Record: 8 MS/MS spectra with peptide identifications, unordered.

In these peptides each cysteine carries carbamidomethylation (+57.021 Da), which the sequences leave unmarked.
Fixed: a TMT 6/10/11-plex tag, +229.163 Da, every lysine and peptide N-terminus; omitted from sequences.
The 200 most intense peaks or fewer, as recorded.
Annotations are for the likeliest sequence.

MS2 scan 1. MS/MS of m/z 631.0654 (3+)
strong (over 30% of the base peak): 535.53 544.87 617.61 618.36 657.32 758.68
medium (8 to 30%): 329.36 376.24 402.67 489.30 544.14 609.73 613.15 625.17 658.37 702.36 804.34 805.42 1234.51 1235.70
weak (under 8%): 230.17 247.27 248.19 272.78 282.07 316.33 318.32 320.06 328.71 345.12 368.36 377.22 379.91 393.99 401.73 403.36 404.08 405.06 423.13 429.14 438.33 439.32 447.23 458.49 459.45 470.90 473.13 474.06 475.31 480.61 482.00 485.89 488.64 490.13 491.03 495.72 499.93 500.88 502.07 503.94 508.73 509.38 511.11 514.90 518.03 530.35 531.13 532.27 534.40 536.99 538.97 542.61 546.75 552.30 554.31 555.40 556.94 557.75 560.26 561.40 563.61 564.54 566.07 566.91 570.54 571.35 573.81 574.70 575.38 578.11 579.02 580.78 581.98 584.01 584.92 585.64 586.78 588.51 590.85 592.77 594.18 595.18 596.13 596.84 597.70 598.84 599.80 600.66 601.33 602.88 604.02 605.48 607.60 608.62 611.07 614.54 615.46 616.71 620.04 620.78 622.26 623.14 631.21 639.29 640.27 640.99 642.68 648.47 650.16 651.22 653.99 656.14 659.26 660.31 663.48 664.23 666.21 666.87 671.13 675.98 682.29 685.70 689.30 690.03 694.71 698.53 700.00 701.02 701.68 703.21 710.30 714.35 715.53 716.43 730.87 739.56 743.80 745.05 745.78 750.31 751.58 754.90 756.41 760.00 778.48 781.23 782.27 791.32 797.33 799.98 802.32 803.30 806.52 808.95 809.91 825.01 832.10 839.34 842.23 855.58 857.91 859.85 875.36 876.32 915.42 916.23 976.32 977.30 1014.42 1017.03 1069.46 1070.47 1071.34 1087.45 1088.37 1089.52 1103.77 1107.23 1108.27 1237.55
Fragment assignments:
b8-H2O++ 535.53
y4 657.32
b9++ 618.36
b12++ 758.68
y4++ 329.36
b8++ 544.14
y4 13C 658.37
y1 376.24
precursor-H2O+++ 625.17
y5 804.34
y5++ 402.67
y2 489.30
y5 13C 805.42
b9 1234.51
b11++ 702.36
b7-H2O++ 499.93
b7++ 508.73
b6++ 458.49
y3 560.26
b8 1087.45
b8 13C 1088.37
y4-H2O 639.29
y6 875.36
y3 13C 561.40
y6 13C 876.32
y4-H2O 13C 640.27
Putative peptide: FLAQILTAFPALK (confidence 0.99)

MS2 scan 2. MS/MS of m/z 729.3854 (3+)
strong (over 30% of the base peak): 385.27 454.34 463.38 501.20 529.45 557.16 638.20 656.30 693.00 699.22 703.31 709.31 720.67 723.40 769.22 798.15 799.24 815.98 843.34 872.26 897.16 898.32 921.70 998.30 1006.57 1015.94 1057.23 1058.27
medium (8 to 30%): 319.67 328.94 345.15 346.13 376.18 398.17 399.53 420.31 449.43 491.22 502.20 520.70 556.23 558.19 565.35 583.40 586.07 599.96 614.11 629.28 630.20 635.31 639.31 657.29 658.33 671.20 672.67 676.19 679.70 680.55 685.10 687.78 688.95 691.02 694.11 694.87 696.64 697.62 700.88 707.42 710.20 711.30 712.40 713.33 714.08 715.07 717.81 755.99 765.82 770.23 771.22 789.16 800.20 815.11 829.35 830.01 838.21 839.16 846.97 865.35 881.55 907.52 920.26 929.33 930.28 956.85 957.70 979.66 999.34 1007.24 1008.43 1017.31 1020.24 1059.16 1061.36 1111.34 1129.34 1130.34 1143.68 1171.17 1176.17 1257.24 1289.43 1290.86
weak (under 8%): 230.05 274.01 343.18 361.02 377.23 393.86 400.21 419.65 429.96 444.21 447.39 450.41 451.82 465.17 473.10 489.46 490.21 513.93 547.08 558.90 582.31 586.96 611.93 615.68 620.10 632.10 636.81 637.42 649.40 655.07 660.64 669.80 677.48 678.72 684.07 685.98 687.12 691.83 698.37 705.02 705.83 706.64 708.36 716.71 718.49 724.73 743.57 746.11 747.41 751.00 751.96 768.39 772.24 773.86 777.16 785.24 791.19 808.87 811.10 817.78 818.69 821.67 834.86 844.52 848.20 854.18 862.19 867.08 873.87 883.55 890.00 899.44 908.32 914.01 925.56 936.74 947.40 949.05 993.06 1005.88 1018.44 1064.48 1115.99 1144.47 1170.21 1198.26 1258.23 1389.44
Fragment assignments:
y7 798.15
b14++ 921.70
b4 656.30
y5 501.20
precursor-H2O+++ 723.40
b3 557.16
b13++ 872.26
y9 1057.23
b16++ 1006.57
y8 897.16
b5 769.22
y9++ 529.45
y12++ 709.31
b12++ 843.34
y6 638.20
y9 13C 1058.27
y7 13C 799.24
y8 13C 898.32
b5 13C 770.23
b15++ 956.85
y11++ 629.28
y5 13C 502.20
y3 345.15
b6 or y16++ 929.33
b4 13C 657.29
y14++ 815.11
b3 13C 558.19
b1 328.94
b8 1129.34
y13++ or b11-H2O++ 765.82
b9 1289.43
b8++ 565.35
y2 274.01
y4 444.21
Putative peptide: VLDVLCSLCVCHGVAVR (confidence 0.99)

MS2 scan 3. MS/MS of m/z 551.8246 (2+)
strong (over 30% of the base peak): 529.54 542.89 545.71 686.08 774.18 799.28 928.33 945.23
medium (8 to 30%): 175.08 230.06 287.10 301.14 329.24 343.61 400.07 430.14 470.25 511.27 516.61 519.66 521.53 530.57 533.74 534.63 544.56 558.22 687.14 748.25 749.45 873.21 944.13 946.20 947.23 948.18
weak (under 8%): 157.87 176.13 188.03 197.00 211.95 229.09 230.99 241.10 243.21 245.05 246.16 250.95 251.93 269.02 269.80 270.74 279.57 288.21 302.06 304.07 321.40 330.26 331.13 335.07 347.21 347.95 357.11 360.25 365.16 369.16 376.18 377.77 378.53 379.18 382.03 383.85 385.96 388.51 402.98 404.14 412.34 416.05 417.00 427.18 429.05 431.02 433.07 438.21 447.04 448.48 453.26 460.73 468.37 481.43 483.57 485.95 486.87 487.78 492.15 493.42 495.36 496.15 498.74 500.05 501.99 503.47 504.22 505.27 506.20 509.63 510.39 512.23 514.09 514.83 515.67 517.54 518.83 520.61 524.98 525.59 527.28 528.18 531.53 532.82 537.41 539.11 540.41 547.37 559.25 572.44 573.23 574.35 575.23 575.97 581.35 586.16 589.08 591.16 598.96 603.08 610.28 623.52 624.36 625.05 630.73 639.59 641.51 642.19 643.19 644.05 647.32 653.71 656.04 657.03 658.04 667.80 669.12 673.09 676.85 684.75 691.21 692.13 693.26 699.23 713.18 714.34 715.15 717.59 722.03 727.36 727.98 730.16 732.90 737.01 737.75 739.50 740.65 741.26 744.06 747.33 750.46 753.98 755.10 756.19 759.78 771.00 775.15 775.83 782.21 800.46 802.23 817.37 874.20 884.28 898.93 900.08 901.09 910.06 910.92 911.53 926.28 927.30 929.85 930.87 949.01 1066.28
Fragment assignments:
b6 928.33
precursor-H2O++ 542.89
y6 774.18
b4 686.08
b5 799.28
y1 175.08
b1 329.24
b3 558.22
a1 301.14
y3-NH3 400.07
b2 430.14
y2-NH3 287.10
b4 13C 687.14
y6 13C 775.15
y3 417.00
y2 304.07
b5 13C 800.46
b3 13C 559.25
b2 13C 431.02
Putative peptide: VTQQLER (confidence 0.99)

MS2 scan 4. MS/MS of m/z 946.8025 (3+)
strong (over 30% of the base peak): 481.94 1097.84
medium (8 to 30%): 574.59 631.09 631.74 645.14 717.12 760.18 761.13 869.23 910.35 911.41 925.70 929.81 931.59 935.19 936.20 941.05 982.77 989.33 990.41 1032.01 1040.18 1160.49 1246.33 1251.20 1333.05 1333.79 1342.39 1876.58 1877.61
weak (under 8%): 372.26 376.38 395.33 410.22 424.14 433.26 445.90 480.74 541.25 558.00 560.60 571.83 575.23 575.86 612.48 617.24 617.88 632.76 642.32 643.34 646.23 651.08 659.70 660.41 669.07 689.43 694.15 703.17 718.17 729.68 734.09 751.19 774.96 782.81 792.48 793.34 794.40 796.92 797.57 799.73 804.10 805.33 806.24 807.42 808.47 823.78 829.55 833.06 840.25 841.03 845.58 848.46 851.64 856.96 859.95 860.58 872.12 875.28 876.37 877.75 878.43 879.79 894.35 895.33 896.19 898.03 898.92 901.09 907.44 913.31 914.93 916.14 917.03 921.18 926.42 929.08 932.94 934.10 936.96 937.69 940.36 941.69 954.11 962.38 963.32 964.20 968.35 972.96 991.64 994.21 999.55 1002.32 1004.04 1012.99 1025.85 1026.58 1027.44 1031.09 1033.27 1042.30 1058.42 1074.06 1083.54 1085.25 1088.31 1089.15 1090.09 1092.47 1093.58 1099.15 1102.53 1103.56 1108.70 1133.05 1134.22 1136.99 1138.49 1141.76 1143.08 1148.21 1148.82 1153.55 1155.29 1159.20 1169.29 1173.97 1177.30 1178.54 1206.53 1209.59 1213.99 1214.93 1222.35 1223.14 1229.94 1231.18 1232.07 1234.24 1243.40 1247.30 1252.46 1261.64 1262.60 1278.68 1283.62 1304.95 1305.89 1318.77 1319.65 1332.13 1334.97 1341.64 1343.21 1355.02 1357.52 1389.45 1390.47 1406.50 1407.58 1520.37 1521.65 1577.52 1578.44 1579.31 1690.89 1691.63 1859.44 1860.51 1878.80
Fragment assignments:
b4++ 481.94
b15++ 1097.84
y5 645.14
b14++ 1040.18
b11++ 869.23
b8++ 717.12
b12++ 925.70
y6 760.18
b5++ 574.59
y11 1246.33
precursor-H2O+++ 941.05
b6++ 631.74
y16 1876.58
b13++ 982.77
b19++ 1333.05
y8 989.33
b18++ 1251.20
y16-H2O++ 929.81
y5 13C 646.23
y14 1577.52
y11 13C 1247.30
b4 962.38
y14 13C 1578.44
b4 13C 963.32
y12 1406.50
y7 875.28
b6 1261.64
y13 1520.37
b7 1318.77
b7 13C 1319.65
y12 13C 1407.58
Putative peptide: FKLDWLGNCSGLNDDSYGYR (confidence 0.99)

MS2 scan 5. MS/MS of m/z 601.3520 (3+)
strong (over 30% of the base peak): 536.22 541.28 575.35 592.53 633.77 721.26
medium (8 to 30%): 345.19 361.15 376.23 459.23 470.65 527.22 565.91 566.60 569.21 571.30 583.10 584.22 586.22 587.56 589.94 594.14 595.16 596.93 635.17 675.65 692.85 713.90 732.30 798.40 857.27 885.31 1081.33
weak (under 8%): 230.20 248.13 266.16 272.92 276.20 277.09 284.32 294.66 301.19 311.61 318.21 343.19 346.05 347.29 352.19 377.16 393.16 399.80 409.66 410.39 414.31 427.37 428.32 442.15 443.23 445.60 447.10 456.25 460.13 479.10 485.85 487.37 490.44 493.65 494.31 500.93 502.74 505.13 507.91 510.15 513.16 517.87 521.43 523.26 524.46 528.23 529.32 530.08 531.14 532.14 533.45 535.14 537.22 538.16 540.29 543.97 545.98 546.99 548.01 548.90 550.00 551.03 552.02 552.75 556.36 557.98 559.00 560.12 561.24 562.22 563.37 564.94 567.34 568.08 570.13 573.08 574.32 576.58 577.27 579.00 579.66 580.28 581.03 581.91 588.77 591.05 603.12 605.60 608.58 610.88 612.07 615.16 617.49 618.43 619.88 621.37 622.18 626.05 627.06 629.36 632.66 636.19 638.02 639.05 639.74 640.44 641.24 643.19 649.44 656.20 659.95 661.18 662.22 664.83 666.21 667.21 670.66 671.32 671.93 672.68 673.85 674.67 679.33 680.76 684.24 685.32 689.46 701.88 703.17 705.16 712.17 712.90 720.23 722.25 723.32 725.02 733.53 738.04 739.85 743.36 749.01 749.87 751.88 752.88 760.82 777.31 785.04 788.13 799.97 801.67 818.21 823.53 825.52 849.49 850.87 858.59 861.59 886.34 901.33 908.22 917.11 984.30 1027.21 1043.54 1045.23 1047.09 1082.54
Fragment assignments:
y7++ 541.28
b5 721.26
b10++ 633.77
y2 536.22
b9-H2O++ 575.35
b9++ 584.22
precursor-H2O+++ 595.16
y3 635.17
b5++ 361.15
b7++ 459.23
b11++ 713.90
y1 376.23
y7 1081.33
y5 885.31
y4 798.40
b5 13C 722.25
y2 13C 537.22
y3 13C 636.19
b4 622.18
y1 13C 377.16
y5 13C 886.34
Putative peptide: ALHAVPVSYVCK (confidence 0.99)

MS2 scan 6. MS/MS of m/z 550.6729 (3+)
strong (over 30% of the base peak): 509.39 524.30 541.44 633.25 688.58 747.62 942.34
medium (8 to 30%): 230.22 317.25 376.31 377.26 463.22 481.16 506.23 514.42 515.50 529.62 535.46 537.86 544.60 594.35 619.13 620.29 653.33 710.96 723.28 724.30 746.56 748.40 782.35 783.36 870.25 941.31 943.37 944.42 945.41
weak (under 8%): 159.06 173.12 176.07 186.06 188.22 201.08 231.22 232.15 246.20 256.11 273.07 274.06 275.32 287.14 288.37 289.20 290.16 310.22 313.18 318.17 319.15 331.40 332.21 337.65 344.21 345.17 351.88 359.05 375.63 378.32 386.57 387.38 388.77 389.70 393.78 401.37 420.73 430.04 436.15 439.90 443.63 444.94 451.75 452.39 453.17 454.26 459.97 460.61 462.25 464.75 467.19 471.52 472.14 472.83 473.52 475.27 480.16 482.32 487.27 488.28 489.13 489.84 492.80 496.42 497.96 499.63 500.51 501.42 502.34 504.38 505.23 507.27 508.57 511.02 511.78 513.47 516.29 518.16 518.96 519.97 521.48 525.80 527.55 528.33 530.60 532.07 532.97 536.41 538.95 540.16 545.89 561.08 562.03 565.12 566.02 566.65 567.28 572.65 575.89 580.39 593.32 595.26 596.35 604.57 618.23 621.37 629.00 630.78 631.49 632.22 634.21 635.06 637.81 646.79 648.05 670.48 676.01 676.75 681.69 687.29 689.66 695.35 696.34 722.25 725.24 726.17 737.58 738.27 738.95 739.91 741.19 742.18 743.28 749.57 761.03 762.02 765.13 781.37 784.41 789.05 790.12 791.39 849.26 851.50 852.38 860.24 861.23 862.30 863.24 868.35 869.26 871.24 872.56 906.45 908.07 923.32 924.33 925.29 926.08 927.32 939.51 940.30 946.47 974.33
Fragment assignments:
b5++ 509.39
y4 633.25
precursor-H2O+++ 544.60
y1 376.31
b7++ 594.35
b3-H2O 783.36
y2 463.22
y8++ 653.33
y4++ or a1 317.25
b6++ 537.86
b1 345.17
y4 13C 634.21
Putative peptide: DKVTDGISK (confidence 0.99)

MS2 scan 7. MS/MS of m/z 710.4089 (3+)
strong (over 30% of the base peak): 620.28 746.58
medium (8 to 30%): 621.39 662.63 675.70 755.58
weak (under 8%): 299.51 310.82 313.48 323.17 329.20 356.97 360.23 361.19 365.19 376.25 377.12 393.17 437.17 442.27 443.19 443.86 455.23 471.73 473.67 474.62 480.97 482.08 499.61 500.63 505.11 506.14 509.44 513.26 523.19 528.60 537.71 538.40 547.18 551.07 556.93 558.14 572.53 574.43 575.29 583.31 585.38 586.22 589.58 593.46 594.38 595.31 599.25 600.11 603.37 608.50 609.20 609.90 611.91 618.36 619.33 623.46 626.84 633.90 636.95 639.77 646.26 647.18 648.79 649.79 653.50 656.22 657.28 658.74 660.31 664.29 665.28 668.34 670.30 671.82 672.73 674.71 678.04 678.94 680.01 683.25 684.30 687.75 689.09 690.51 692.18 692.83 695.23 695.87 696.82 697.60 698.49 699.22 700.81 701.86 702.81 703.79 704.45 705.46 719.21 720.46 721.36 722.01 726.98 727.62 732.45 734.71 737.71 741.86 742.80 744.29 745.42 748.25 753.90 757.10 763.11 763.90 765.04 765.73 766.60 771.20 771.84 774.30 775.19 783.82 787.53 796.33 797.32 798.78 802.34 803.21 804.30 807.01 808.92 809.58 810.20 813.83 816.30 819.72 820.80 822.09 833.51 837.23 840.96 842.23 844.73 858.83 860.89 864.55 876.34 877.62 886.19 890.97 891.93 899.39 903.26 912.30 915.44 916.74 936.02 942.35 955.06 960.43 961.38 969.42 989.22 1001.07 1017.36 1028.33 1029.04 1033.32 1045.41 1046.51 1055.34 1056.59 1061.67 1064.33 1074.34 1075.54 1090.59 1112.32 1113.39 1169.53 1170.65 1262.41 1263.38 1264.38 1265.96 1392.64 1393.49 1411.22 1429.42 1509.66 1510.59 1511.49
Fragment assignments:
b17-H2O++ 746.58
y3 620.28
y3 13C 621.39
b17++ 755.58
b15++ 662.63
precursor-H2O+++ 704.45
b16-H2O++ 696.82
y3++ 310.82
b13 1169.53
y4 719.21
b12++ 556.93
b11 1055.34
y2-NH3 506.14
y7 960.43
y13++ 680.01
b13 13C 1170.65
y7 13C 961.38
Putative peptide: VLGGGGTGGGLGGPGSVPFK (confidence 0.90)

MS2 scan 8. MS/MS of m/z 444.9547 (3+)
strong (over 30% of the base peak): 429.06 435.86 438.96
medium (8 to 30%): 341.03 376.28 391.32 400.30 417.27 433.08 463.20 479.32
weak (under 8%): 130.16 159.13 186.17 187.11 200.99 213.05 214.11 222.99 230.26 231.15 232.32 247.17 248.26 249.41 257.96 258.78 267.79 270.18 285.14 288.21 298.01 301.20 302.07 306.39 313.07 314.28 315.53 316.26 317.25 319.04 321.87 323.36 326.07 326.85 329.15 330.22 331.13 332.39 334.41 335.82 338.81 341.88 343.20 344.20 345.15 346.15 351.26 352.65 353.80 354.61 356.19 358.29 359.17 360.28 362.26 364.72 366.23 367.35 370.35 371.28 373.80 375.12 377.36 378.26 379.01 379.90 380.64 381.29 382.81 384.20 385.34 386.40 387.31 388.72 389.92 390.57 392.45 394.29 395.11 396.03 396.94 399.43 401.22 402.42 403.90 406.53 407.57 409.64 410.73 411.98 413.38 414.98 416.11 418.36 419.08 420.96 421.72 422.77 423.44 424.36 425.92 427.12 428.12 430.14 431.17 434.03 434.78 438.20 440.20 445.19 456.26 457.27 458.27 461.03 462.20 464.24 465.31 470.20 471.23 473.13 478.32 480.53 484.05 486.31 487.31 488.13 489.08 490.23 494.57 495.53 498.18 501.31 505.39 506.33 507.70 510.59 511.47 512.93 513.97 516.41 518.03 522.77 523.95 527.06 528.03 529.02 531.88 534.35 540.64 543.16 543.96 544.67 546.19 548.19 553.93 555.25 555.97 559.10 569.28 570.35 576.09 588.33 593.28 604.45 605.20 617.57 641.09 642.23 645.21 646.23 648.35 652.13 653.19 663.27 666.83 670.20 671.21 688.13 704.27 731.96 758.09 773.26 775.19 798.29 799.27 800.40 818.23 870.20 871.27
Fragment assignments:
b6++ 435.86
b7++ 479.32
y2 463.20
y1 376.28
b5-H2O++ 391.32
b5++ 400.30
y3 534.35
b5 799.27
y3++ 267.79
b3 569.28
y2 13C 464.24
b4 670.20
b2-H2O 438.20
y4++ 332.39
y5++ 382.81
b4++ 335.82
b5 13C 800.40
y1 13C 377.36
b4 13C 671.21
b3 13C 570.35
Putative peptide: LILTEASK (confidence 0.99)

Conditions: The sample material stems from Mus musculus. Digest: trypsin. The technique used to fragment the peptides was CID. Fragments were measured at unit resolution, so match them within 0.5 m/z.